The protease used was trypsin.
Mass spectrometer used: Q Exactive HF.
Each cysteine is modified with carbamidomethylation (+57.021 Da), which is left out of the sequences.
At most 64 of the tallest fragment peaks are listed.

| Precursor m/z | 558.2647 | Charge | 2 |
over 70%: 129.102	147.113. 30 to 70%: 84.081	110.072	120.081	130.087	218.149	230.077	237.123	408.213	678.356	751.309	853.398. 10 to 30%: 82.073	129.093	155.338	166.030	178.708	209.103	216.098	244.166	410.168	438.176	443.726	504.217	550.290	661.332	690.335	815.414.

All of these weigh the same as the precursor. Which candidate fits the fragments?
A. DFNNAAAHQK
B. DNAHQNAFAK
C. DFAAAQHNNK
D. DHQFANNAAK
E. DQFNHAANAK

B, sequence DNAHQNAFAK. Matched b and y ions per candidate: 1 for A, 10 for B, 1 for C, 2 for D and 2 for E.

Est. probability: 0.99
Fragment ions:
129.102	y1-H2O
147.113	y1
408.213	y7++
218.149	y2
110.072	imm(H)
230.077	b2
130.087	y1-NH3
84.081	imm(K-NH3)
751.309	b7
120.081	imm(F)
678.356	y6
815.414	y7
661.332	y6-NH3
550.290	y5
438.176	b4
209.103	int. AH
443.726	y8++